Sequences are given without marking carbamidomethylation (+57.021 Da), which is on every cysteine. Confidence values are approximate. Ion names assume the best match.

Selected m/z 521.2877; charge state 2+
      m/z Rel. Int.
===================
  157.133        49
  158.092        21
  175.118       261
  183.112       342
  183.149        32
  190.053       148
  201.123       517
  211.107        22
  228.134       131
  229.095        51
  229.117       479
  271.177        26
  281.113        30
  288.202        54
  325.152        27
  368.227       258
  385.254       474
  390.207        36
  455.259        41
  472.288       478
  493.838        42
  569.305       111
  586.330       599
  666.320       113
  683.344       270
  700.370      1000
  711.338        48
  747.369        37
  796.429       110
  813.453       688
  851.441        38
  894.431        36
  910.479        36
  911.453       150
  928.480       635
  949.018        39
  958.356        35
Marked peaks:
| m/z | ion |
|---|---|
| 158.092 | y1-NH3 |
| 175.118 | y1 |
| 201.123 | a2 |
| 211.107 | b2-H2O |
| 228.134 | y4-NH3^2 |
| 229.117 | b2 |
| 271.177 | y2-NH3 |
| 288.202 | y2 |
| 368.227 | y3-NH3 |
| 385.254 | y3 |
| 455.259 | y4-NH3 |
| 472.288 | y4 |
| 569.305 | y5-NH3 |
| 586.330 | y5 |
| 683.344 | y6-NH3 |
| 700.370 | y6 |
| 796.429 | y7-NH3 |
| 813.453 | y7 |
| 910.479 | y8-H2O |
| 911.453 | y8-NH3 |
| 928.480 | y8 |
Best match: LDLNNSPLR
Confidence in the match: 0.99
PTMs: none | Elemental formula: C44H76N14O15 | Calculated monoisotopic mass: 1040.5615 Da | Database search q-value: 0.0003

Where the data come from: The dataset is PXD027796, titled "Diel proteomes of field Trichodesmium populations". The sample: organism: Trichodesmium; material: colonies of mixed morphology; setting: open ocean surface, subtropical Atlantic; extract: SDS protein extract, tryptic digest. For digestion, trypsin was used. Tandem mass spectra were obtained on Q Exactive HF.